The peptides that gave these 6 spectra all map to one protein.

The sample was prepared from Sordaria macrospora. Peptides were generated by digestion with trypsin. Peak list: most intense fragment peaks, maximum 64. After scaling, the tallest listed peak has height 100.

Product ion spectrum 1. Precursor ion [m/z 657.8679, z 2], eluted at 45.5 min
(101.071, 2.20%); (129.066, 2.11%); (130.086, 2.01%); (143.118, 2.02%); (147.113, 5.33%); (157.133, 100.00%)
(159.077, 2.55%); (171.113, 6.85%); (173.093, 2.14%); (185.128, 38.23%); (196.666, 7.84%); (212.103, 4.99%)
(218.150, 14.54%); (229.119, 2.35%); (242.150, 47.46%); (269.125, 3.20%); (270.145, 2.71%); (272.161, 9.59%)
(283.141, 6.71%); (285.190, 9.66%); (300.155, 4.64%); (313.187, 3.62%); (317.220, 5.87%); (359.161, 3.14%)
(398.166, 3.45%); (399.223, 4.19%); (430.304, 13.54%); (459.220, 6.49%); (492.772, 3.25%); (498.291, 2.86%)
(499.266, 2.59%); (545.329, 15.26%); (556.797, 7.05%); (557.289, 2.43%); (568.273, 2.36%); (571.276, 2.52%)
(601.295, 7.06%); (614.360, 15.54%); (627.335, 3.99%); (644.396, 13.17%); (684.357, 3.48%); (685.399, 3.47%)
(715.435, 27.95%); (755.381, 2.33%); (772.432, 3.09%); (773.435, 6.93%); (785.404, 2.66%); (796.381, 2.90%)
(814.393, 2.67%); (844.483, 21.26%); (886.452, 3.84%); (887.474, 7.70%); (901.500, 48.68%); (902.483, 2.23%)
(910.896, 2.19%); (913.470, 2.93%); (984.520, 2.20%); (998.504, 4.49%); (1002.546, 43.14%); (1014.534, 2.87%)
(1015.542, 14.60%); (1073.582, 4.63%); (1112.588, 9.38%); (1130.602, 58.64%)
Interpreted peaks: 147.113 [y1 +K]; 218.150 [y2 +A]; 317.220 [y3 +V]; 430.304 [y4 +L]; 545.329 [y5 +D]; 644.396 [y6 +V]; 715.435 [y7 +A]; 844.483 [y8 +E]; 901.500 [y9 +G]; 1002.546 [y10 +T]; 1073.582 [y11 +A]; 1130.602 [y12 +G]; 185.128 [b2 +AI]; 242.150 [b3 +G]; 313.187 [b4 +A]; 130.086 [y1-NH3]; 492.772 [y10-H2O 2+]; 1112.588 [y12-H2O]; 556.797 [y12-H2O 2+]; 557.289 [y12-NH3 2+]; 157.133 [a2]; 285.190 [a4]; 101.071 [internal GA-CO]; 129.066 [internal GA]; 143.118 [internal IG-CO]; 159.077 [internal TG]; 171.113 [internal IG]; 173.093 [internal AT]; 229.119 [internal DL]; 300.155 [internal EAV]; 399.223 [internal AVDL]
Proposed peptide: AIGATGEAVDLVAK
ID confidence: 99%
Competing matches: none close

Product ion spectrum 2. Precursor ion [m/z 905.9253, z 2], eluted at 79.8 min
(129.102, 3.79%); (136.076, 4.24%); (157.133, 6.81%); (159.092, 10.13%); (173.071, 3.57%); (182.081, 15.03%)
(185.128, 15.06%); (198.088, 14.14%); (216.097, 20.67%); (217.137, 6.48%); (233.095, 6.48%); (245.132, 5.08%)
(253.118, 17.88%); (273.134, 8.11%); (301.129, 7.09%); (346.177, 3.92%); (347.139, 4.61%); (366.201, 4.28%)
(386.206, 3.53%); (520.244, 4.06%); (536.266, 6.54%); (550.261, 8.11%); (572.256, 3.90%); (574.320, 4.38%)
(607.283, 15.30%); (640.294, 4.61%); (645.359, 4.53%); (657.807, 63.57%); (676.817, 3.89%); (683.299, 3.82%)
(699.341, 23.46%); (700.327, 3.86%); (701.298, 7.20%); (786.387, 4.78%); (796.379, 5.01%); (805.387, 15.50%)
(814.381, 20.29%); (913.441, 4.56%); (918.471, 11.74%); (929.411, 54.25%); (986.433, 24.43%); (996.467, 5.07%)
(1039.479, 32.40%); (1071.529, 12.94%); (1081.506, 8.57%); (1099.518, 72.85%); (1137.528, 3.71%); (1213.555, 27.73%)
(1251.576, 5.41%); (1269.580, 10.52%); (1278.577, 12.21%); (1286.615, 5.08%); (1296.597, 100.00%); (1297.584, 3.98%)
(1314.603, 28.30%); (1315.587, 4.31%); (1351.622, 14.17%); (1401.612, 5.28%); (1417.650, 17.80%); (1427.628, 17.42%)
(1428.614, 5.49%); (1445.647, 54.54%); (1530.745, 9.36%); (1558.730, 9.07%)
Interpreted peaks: 182.081 [y1 +Y]; 253.118 [y2 +A]; 366.201 [y3 +I]; 301.129 [b2 +NW]; 572.256 [b4 +DR]; 701.298 [b5 +E]; 814.381 [b6 +L]; 929.411 [b7 +D]; 986.433 [b8 +G]; 1099.518 [b9 +L]; 550.261 [b9 2+]; 1213.555 [b10 +N]; 607.283 [b10 2+]; 1314.603 [b11 +T]; 657.807 [b11 2+]; 1445.647 [b12 +M]; 1558.730 [b13 +I]; 796.379 [b6-H2O]; 1081.506 [b9-H2O]; 1296.597 [b11-H2O]; 1297.584 [b11-NH3]; 1427.628 [b12-H2O]; 1428.614 [b12-NH3]; 273.134 [a2]; 786.387 [a6]; 1286.615 [a11]; 1417.650 [a12]; 1530.745 [a13]; 157.133 [internal IA-CO]; 185.128 [internal IA]; 198.088 [internal NT-H2O]; 216.097 [internal NT]; 217.137 [internal MI-CO]; 233.095 [internal TM]; 245.132 [internal MI]; 346.177 [internal TMI]; 347.139 [internal NTM]; 136.076 [imm. Y]; 159.092 [imm. W]
Proposed peptide: NWDRELDGLNTMIAY
ID confidence: 99%
Competing matches: none close

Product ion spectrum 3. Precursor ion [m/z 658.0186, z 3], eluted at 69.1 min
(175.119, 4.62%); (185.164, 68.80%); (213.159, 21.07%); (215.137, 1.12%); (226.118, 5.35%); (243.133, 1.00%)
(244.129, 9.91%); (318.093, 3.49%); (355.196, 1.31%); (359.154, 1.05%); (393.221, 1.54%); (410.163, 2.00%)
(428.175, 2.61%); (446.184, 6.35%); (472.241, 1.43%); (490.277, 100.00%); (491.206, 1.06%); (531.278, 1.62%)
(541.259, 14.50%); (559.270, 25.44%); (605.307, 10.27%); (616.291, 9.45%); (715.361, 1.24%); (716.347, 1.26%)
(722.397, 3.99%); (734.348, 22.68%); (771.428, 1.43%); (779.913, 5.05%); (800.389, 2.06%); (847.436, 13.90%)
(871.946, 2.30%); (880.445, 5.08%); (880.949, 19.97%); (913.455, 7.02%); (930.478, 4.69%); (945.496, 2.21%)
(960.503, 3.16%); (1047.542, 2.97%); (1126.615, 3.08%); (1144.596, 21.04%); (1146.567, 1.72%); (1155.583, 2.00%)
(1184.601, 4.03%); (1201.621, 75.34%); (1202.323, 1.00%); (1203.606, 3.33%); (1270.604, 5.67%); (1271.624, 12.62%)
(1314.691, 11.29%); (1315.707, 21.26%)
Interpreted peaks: 175.119 [y1 +R]; 393.221 [y3 +FA]; 490.277 [y4 +P]; 605.307 [y5 +D]; 734.348 [y6 +E]; 847.436 [y7 +L]; 960.503 [y8 +L]; 1047.542 [y9 +S]; 1144.596 [y10 +P]; 1201.621 [y11 +G]; 1314.691 [y12 +I]; 880.445 [y16 2+]; 213.159 [b2 +IV]; 771.428 [b7]; 716.347 [y6-H2O]; 472.241 [y8-NH3 2+]; 1184.601 [y11-NH3]; 871.946 [y16-NH3 2+]; 185.164 [a2]; 215.137 [internal LE-CO]; 243.133 [internal LE]; 244.129 [internal DK]; 318.093 [internal SDD]; 355.196 [internal IGPS]; 359.154 [internal DDK]; 446.184 [internal SDDK]
Proposed peptide: IVSDDKIGPSLLEDPFAR
ID confidence: 99%
Competing matches: none close

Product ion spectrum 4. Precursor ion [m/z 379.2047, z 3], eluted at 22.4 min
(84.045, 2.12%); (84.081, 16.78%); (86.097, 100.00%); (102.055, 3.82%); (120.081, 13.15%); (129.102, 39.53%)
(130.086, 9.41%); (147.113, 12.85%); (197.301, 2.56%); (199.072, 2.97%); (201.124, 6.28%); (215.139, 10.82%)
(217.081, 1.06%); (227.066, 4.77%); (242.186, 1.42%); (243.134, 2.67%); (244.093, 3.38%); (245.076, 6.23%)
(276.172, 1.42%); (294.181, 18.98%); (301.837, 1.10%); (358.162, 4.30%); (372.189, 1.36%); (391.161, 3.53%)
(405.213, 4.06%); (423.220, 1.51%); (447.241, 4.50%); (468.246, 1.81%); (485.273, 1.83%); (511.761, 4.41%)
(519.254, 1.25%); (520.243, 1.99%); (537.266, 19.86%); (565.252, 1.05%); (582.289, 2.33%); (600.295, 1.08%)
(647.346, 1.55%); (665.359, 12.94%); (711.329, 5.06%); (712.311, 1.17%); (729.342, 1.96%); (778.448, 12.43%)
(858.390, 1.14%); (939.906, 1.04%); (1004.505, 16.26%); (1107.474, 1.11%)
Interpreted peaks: 147.113 [y1 +K]; 294.181 [y2 +F]; 423.220 [y3 +E]; 537.266 [y4 +N]; 665.359 [y5 +K]; 778.448 [y6 +L]; 447.241 [y7 2+ +D]; 511.761 [y8 2+ +E]; 243.134 [b2 +IE]; 358.162 [b3 +D]; 129.102 [y1-H2O]; 130.086 [y1-NH3]; 276.172 [y2-H2O]; 405.213 [y3-H2O]; 519.254 [y4-H2O]; 520.243 [y4-NH3]; 647.346 [y5-H2O]; 1004.505 [y8-H2O]; 215.139 [a2]; 217.081 [internal ED-CO]; 227.066 [internal ED-H2O]; 242.186 [internal LK]; 244.093 [internal NE]; 245.076 [internal ED]; 372.189 [internal KNE]; 391.161 [internal NEF]; 485.273 [internal LKNE]; 84.045 [imm. E-H2O]; 84.081 [imm. K-NH3]; 86.097 [imm. L/I]; 102.055 [imm. E]; 120.081 [imm. F]
Proposed peptide: IEDLKNEFK
ID confidence: 99%
Competing matches: none close

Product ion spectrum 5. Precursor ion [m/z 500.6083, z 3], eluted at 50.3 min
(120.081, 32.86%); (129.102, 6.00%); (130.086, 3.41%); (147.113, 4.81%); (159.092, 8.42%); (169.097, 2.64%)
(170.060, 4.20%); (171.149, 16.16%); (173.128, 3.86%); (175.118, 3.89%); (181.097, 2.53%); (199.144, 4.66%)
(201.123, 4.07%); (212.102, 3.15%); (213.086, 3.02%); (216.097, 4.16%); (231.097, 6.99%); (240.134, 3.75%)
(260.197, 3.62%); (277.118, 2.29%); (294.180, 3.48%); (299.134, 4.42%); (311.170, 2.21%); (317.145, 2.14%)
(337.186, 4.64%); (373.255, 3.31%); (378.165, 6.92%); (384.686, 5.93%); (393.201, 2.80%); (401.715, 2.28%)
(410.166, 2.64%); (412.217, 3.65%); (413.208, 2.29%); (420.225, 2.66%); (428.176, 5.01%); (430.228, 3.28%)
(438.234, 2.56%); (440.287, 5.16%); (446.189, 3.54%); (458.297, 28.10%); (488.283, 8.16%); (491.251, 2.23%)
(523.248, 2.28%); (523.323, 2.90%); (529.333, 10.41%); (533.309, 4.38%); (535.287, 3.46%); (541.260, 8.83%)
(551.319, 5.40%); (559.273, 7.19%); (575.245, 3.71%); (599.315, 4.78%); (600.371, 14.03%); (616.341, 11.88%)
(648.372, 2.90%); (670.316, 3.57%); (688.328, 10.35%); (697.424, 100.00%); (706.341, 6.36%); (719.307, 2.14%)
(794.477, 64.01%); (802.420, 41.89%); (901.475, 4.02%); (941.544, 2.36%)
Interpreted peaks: 147.113 [y1 +K]; 260.197 [y2 +I]; 458.297 [y4 +PT]; 529.333 [y5 +A]; 600.371 [y6 +A]; 697.424 [y7 +P]; 794.477 [y8 +P]; 941.544 [y9 +F]; 201.123 [b2 +LS]; 430.228 [b4 +QT]; 559.273 [b5 +E]; 706.341 [b6 +F]; 129.102 [y1-H2O]; 130.086 [y1-NH3]; 440.287 [y4-H2O]; 311.170 [b3-H2O]; 412.217 [b4-H2O]; 541.260 [b5-H2O]; 688.328 [b6-H2O]; 173.128 [a2]; 169.097 [internal PA]; 213.086 [internal TE-H2O]; 216.097 [internal SQ]; 231.097 [internal TE]; 240.134 [internal PAA]; 277.118 [internal EF]; 299.134 [internal SQT-H2O]; 317.145 [internal SQT]; 337.186 [internal PPAA]; 378.165 [internal TEF]; 438.234 [internal PAAPT]; 446.189 [internal SQTE]; 535.287 [internal PPAAPT]; 551.319 [internal PAAPTI]; 120.081 [imm. F]
Proposed peptide: LSQTEFPPAAPTIK
ID confidence: 99%
Competing matches: none close

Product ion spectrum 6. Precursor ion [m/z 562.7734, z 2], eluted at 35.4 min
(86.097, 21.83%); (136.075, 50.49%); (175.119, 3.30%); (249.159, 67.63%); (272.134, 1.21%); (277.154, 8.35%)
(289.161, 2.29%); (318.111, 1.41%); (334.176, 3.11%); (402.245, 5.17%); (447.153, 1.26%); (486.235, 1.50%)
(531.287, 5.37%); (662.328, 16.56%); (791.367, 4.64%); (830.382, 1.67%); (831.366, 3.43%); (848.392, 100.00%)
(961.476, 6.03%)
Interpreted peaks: 175.119 [y1 +R]; 289.161 [y2 +N]; 402.245 [y3 +L]; 531.287 [y4 +E]; 662.328 [y5 +M]; 791.367 [y6 +E]; 848.392 [y7 +G]; 961.476 [y8 +I]; 277.154 [b2 +YI]; 334.176 [b3 +G]; 272.134 [y2-NH3]; 830.382 [y7-H2O]; 831.366 [y7-NH3]; 249.159 [a2]; 318.111 [internal GEM]; 447.153 [internal GEME]; 86.097 [imm. L/I]; 136.075 [imm. Y]
Proposed peptide: YIGEMELNR
ID confidence: 99%
Competing matches: none close

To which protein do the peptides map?
Catalase (SMACR_04557, A0A8S8ZIV8).

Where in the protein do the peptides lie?
IEDLKNEFK (54-62), IVSDDKIGPSLLEDPFAR (87-104), YIGEMELNR (362-370), LSQTEFPPAAPTIK (570-583), AIGATGEAVDLVAK (680-693), NWDRELDGLNTMIAY (751-765).

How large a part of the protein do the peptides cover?
10%, that is 79 of 765 residues.